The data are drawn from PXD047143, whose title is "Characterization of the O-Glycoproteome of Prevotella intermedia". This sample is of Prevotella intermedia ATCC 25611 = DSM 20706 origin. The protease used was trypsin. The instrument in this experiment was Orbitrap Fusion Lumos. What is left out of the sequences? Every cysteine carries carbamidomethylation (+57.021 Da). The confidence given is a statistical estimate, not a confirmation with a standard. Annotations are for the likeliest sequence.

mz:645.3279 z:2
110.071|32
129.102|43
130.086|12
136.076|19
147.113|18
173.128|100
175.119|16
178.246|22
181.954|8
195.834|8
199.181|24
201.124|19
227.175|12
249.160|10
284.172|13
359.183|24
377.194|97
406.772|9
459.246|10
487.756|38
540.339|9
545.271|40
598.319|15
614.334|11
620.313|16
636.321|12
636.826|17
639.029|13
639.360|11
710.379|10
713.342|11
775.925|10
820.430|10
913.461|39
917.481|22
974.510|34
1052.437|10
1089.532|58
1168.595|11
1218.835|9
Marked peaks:
175.119 y1
377.194 y2
620.313 y4
820.430 y6
917.481 y7
459.246 y7²⁺
974.510 y8
487.756 y8²⁺
1089.532 y9
545.271 y9²⁺
201.124 b2
913.461 b9
359.183 y2-H2O
173.128 a2
636.321 precursor-H2O²⁺
636.826 precursor-H2O²⁺ iso1
Candidate: TVDGPSLKDW(ox)R
Confidence: probable
Modifications: oxidation on W10 | Explained intensity: 61% | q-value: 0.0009 | Precursor neutral mass: 1288.641 Da | Residues whose order the peaks leave open: T1-V2, S6-L7, K8-D9